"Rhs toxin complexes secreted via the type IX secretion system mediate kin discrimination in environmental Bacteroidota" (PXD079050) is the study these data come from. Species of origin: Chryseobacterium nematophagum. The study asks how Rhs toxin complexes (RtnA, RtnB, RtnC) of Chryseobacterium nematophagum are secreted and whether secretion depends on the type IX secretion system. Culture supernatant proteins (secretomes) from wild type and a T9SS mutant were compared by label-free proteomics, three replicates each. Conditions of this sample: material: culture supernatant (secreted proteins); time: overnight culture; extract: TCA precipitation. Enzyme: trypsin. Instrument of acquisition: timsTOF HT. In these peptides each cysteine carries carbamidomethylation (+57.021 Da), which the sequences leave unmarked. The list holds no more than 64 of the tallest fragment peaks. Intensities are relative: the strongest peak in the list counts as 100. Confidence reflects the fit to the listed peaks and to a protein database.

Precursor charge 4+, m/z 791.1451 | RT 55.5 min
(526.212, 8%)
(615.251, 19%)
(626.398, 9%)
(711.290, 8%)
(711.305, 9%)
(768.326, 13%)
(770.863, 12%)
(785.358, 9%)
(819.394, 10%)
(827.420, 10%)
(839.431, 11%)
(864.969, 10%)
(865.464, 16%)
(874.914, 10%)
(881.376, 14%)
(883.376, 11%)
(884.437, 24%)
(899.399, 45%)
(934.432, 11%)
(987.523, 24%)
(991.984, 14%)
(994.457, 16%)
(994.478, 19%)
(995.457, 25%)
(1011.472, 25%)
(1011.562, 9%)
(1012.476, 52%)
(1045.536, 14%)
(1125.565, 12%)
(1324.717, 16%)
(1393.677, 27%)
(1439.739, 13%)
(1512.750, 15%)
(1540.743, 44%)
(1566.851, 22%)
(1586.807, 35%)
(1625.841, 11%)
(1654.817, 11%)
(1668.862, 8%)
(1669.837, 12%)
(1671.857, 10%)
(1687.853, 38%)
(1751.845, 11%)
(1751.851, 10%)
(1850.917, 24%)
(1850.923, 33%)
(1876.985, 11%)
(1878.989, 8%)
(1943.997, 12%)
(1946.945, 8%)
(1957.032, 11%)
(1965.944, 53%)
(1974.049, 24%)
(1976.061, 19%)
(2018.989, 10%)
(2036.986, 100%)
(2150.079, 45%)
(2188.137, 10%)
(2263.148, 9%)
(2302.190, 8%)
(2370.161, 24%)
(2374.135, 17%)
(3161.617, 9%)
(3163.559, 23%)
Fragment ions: 626.398 (y5); 1324.717 (y12); 1439.739 (y13 +D); 1586.807 (y14 +F); 1687.853 (y15 +T); 1850.917 (y16 +Y); 1965.944 (y17 +D); 2036.986 (y18 +A); 2150.079 (y19 +L); 2263.148 (y20 +L); 615.251 (b6); 785.358 (b8 +LG); 899.399 (b9 +N); 1012.476 (b10 +L); 1125.565 (b11 +L); 1669.837 (y15-H2O); 2018.989 (y18-H2O); 711.305 (b7-NH3); 768.326 (b8-NH3); 994.478 (b10-H2O); 995.457 (b10-NH3)
Top candidate: QGNNSNLGNLLADYTFDGANAWAQTHLKK, probability 90%
Modified residues: none
Error: +5.9 ppm
Bond coverage: 12 of 28
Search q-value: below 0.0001
Protein: Bifunctional NAD pyrophosphatase/5'-nucleotidase (D1632_15835, A0A3M7L8C7)
Taxon: Chryseobacterium nematophagum
Precursor neutral mass: 3160.551 Da
Order not shown by the fragments: Q1-N6, L7-G8, G18-Q24, T25-K29